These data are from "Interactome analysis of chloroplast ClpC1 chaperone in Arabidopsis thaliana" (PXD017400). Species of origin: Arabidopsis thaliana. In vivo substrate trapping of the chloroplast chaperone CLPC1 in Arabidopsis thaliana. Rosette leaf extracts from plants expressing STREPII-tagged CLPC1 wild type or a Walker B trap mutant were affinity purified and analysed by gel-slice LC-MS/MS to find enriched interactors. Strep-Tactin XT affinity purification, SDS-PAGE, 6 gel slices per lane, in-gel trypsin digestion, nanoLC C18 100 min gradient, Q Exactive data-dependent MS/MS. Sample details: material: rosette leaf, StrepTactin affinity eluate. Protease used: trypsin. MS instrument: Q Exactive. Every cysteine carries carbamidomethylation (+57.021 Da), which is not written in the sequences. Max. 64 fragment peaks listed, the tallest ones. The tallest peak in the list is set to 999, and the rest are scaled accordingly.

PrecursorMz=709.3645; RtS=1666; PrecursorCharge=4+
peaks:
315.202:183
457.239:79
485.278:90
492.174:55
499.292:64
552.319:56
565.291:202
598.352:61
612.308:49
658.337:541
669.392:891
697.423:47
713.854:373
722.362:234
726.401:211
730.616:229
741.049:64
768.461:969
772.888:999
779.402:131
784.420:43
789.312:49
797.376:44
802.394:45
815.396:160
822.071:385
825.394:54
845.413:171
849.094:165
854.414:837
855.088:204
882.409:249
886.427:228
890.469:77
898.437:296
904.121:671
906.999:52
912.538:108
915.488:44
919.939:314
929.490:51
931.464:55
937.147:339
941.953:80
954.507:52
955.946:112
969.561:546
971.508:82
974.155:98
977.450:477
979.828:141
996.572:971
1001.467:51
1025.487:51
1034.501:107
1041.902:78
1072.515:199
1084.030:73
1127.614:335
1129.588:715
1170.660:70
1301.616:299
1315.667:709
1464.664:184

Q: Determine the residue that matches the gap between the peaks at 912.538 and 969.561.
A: Subtraction gives 57.023, which matches the residue mass of glycine (G) (57.021).

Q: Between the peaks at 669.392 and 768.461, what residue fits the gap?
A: The interval measures 99.069 and matches valine (V), residue mass 99.068.

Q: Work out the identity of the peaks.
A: y3 (315.202), b5 (457.239), y9^2 (485.278), b6-H2O (552.319), y10^2 (565.291), y11^2 (658.337), b7 (669.392), y12-NH3^2 (713.854), y12^2 (722.362), b8 (768.461), y13^2 (772.888), y14-H2O^2 (845.413), y14^2 (854.414), y8 (912.538), y15^2 (919.939), y9 (969.561), y16^2 (977.450), b10 (996.572), b18-H2O^2 (1001.467), y17-NH3^2 (1025.487), b11 (1127.614), y10 (1129.588), y11 (1315.667)

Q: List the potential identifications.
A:
* AAGEKLVVLDMYTQWCGPCKVIAPK, probability 99%

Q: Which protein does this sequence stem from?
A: Thioredoxin F1, chloroplastic (At3g02730, Q9XFH8), residues 84 to 108; number of other genes with the same peptide: 1.